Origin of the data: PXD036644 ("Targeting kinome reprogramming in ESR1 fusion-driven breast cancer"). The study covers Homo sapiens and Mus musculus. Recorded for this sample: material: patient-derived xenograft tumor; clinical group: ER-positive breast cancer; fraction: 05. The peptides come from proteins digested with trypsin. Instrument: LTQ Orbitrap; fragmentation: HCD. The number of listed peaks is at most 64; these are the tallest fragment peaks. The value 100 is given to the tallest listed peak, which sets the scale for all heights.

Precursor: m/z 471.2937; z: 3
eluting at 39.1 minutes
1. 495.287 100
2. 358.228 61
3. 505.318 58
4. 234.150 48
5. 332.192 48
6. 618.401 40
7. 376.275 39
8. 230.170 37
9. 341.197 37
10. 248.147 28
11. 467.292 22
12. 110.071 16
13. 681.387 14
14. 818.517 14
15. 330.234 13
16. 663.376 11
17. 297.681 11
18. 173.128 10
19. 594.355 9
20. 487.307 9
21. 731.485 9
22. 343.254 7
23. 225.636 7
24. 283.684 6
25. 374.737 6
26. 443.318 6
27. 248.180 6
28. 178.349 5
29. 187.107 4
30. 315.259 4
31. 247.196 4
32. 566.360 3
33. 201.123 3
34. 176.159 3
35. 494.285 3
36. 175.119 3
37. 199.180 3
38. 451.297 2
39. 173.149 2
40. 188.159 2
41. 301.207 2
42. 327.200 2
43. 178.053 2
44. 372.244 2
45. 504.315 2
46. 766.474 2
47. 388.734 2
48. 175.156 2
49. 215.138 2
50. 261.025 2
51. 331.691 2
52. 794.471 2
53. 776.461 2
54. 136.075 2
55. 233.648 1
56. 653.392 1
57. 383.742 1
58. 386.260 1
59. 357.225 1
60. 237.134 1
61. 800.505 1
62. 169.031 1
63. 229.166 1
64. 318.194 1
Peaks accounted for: 376.275 -> y1+ | 505.318 -> y2+ | 618.401 -> y3+ | 731.485 -> y4+ | 818.517 -> y5+ | 358.228 -> b1+ | 495.287 -> b2+ | 248.147 -> b2++ | 594.355 -> b3+ | 297.681 -> b3++ | 681.387 -> b4+ | 341.197 -> b4++ | 794.471 -> b5+ | 487.307 -> y2-H2O+ | 800.505 -> y5-H2O+ | 663.376 -> b4-H2O+ | 332.192 -> b4-H2O++ | 776.461 -> b5-H2O+ | 388.734 -> b5-H2O++ | 330.234 -> a1+ | 467.292 -> a2+ | 566.360 -> a3+ | 653.392 -> a4+ | 766.474 -> a5+ | 173.128 -> internal-SI-CO | 187.107 -> internal-VS | 201.123 -> internal-SI | 237.134 -> internal-HV | 110.071 -> immonium H | 230.170 -> tag ion
Leading candidate: (tmt)-QHVSIIEK(tmt)
Match probability: 99%
Next best: none
Mods: a TMT 6/10/11-plex tag on the N-terminus and a TMT 6/10/11-plex tag on K8
Intensity explained: 81%
Protein match: Lanosterol 14-alpha demethylase (CYP51A1, Q16850)
Precursor neutral mass: 1410.859 Da